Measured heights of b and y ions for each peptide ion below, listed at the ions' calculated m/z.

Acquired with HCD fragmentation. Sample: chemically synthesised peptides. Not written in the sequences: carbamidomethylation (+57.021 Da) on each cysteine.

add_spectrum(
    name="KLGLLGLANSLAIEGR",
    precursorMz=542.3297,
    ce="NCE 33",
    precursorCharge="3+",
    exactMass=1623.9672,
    productMz=[545.304, 474.267, 361.183, 658.388, 695.481, 232.140, 745.420, 766.519, 484.300, 967.594, 582.397, 175.119, 859.463, 880.561, 525.376, 237.637, 412.292, 242.186, 440.784, 1151.715, 273.156, 329.698, 692.401, 930.500, 1080.678],
    ab=[100, 41, 22, 17, 16, 14, 12, 12, 11, 11, 10, 8, 6, 6, 5, 4, 4, 2, 2, 2, 1, 1, 1, 1, 1],
    ann=["y5", "y4", "y3", "y6", "b7", "y2", "y7", "b8", "b10^2+", "b10", "b6", "y1", "y8", "b9", "b5", "y4^2+", "b4", "b2", "b9^2+", "b12", "y5^2+", "y6^2+", "y14^2+", "y9", "b11"]
)

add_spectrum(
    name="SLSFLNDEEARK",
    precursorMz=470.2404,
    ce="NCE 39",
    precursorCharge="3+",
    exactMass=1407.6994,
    productMz=[861.406, 632.336, 201.123, 374.251, 747.363, 974.490, 503.294, 147.113, 431.207, 487.749, 303.214, 288.155, 374.185, 561.283, 316.672, 604.799, 1121.559],
    ab=[100, 64, 60, 60, 55, 53, 43, 15, 15, 15, 10, 6, 6, 4, 3, 2, 2],
    ann=["y7", "y5", "b2", "y3", "y6", "y8", "y4", "y1", "y7^2+", "y8^2+", "y2", "b3", "y6^2+", "y9^2+", "y5^2+", "y10^2+", "y9"]
)

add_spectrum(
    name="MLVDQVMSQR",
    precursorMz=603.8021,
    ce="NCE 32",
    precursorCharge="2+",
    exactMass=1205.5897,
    productMz=[863.404, 962.472, 245.132, 521.250, 748.377, 620.318, 390.210, 175.119, 1075.556, 344.200, 303.178, 459.227, 587.286, 481.740, 686.354],
    ab=[100, 90, 71, 41, 39, 32, 20, 15, 10, 8, 3, 3, 3, 2, 2],
    ann=["y7", "y8", "b2", "y4", "y6", "y5", "y3", "y1", "y9", "b3", "y2", "b4", "b5", "y8^2+", "b6"]
)

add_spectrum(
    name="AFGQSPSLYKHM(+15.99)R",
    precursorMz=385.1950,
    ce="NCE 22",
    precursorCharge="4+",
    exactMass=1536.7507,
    productMz=[524.274, 567.790, 475.747, 349.852, 219.113, 432.231, 375.689, 660.330, 489.578, 404.193, 459.213, 491.225, 378.862, 440.556, 587.308, 631.819, 750.372, 230.110, 175.119, 276.134, 950.488],
    ab=[100, 91, 57, 41, 29, 29, 21, 16, 14, 10, 10, 10, 7, 6, 5, 5, 5, 3, 2, 2, 2],
    ann=["y8^2+", "y9^2+", "y7^2+", "y8^3+", "b2", "y6^2+", "y5^2+", "y11^2+", "y12^3+", "b4", "y3", "b5", "y9^3+", "y11^3+", "y4", "y10^2+", "y5", "y3^2+", "y1", "b3", "y7"]
)

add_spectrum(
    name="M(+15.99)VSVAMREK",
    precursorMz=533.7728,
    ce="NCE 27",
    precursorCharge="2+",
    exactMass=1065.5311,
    productMz=[820.435, 247.111, 634.334, 733.403, 334.143, 410.721, 563.297, 919.503, 432.257, 147.113, 920.433, 460.255, 504.249, 433.212, 791.390, 276.155],
    ab=[100, 44, 36, 22, 12, 12, 12, 6, 5, 4, 4, 3, 3, 2, 2, 1],
    ann=["y7", "b2", "y5", "y6", "b3", "y7^2+", "y4", "y8", "y3", "y1", "b8", "y8^2+", "b5", "b4", "b7", "y2"]
)

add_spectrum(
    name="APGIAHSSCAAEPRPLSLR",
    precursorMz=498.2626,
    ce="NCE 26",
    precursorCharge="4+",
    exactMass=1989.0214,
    productMz=[607.984, 419.767, 640.335, 551.283, 722.372, 555.325, 635.340, 169.097, 527.604, 441.200, 588.977, 678.856, 175.119, 476.719, 519.806, 576.759, 790.902, 226.119, 469.226, 512.237, 585.372, 634.331, 826.420, 881.393, 274.153, 339.203, 481.917, 484.288, 952.431],
    ab=[100, 52, 43, 13, 12, 9, 8, 7, 7, 6, 6, 5, 4, 4, 4, 4, 4, 2, 2, 2, 2, 2, 2, 2, 1, 1, 1, 1, 1],
    ann=["y17^3+", "y7^2+", "y18^3+", "y15^3+", "y13^2+", "y10^2+", "y11^2+", "b2", "y14^3+", "b9^2+", "y16^3+", "y12^2+", "y1", "b10^2+", "y9^2+", "b12^2+", "y14^2+", "b3", "b14^3+", "b11^2+", "y5", "b7", "y15^2+", "b9", "b6^2+", "b4", "y13^3+", "y8^2+", "b10"]
)

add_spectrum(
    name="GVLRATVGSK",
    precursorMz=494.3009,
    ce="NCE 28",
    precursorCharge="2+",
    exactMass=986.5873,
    productMz=[841.489, 754.457, 291.166, 147.113, 697.436, 234.145, 598.367, 831.505, 390.235, 562.320, 157.097, 416.256, 426.282, 491.282, 718.421, 377.732],
    ab=[100, 73, 62, 60, 51, 40, 23, 22, 15, 12, 11, 11, 11, 8, 7, 5],
    ann=["b9", "b8", "y3", "y1", "b7", "y2", "b6", "y8", "y4", "y6", "b2", "y8^2+", "b4", "y5", "y7", "b8^2+"]
)

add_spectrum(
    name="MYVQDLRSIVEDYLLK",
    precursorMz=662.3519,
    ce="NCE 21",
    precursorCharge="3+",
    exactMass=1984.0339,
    productMz=[845.972, 927.504, 796.438, 295.111, 879.482, 674.895, 553.787, 394.180, 732.409, 780.414, 603.321, 637.265, 453.729, 440.245, 147.113, 497.245, 993.482],
    ab=[100, 37, 36, 34, 20, 18, 12, 9, 9, 7, 6, 6, 4, 3, 2, 2, 1],
    ann=["y14^2+", "y15^2+", "y13^2+", "b2", "y7", "y11^2+", "b9^2+", "b3", "y12^2+", "y6", "b10^2+", "b5", "b7^2+", "y7^2+", "y1", "b8^2+", "b8"]
)

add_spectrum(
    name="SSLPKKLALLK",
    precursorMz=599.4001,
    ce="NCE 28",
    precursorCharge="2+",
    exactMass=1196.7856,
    productMz=[455.826, 910.645, 512.368, 147.113, 260.197, 1051.687, 175.071, 685.497, 813.592, 938.603, 555.884],
    ab=[100, 78, 33, 22, 17, 17, 11, 11, 11, 11, 6],
    ann=["y8^2+", "y8", "y9^2+", "y1", "y2", "b10", "b2", "y6", "y7", "b9", "y10^2+"]
)

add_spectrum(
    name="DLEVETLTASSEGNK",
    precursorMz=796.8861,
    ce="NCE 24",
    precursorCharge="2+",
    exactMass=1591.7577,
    productMz=[793.369, 358.161, 1136.543, 1007.500, 229.118, 692.321, 1235.611, 621.284, 906.453, 457.229, 687.320, 586.272, 534.252, 1364.654, 318.177, 901.451, 800.404, 447.220, 682.831, 147.113, 261.156, 618.309, 972.488, 1059.520, 1446.659],
    ab=[100, 97, 91, 71, 52, 49, 44, 43, 41, 35, 19, 18, 17, 13, 10, 10, 9, 6, 6, 4, 4, 3, 3, 3, 1],
    ann=["y8", "b3", "y11", "y10", "b2", "y7", "y12", "y6", "y9", "b4", "b6", "b5", "y5", "y13", "y3", "b8", "b7", "y4", "y13^2+", "y1", "y2", "y12^2+", "b9", "b10", "b14"]
)

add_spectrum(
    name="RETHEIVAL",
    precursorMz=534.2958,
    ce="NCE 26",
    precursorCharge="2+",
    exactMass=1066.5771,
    productMz=[433.230, 383.696, 468.749, 327.154, 766.384, 653.300, 203.139, 865.453, 302.207, 524.258, 132.102, 936.490, 262.632],
    ab=[100, 93, 61, 38, 21, 17, 12, 12, 5, 4, 3, 3, 1],
    ann=["b7^2+", "b6^2+", "b8^2+", "b5^2+", "b6", "b5", "y2", "b7", "y3", "b4", "y1", "b8", "b4^2+"]
)

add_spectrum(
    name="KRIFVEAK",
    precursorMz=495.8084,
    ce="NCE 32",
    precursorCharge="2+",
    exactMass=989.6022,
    productMz=[773.467, 218.150, 147.113, 844.504, 644.424, 862.515, 545.356, 347.193, 706.413, 285.203, 422.756],
    ab=[100, 61, 42, 41, 21, 14, 8, 7, 6, 5, 4],
    ann=["b6", "y2", "y1", "b7", "b5", "y7", "b4", "y3", "y6", "b2", "b7^2+"]
)

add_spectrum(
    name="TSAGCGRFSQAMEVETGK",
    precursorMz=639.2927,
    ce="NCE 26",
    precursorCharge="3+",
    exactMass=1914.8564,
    productMz=[864.413, 828.877, 189.087, 720.351, 907.912, 793.376, 800.366, 662.336, 562.251, 533.293, 147.113, 434.225, 692.293, 992.472, 204.134, 305.182, 397.192, 526.733, 462.703],
    ab=[100, 56, 20, 17, 17, 12, 12, 9, 7, 5, 4, 4, 4, 4, 3, 3, 3, 3, 1],
    ann=["y8", "y15^2+", "b2", "y13^2+", "y17^2+", "y7", "y14^2+", "y6", "b11^2+", "y5", "y1", "y4", "b13^2+", "y9", "y2", "y3", "y7^2+", "b10^2+", "b9^2+"]
)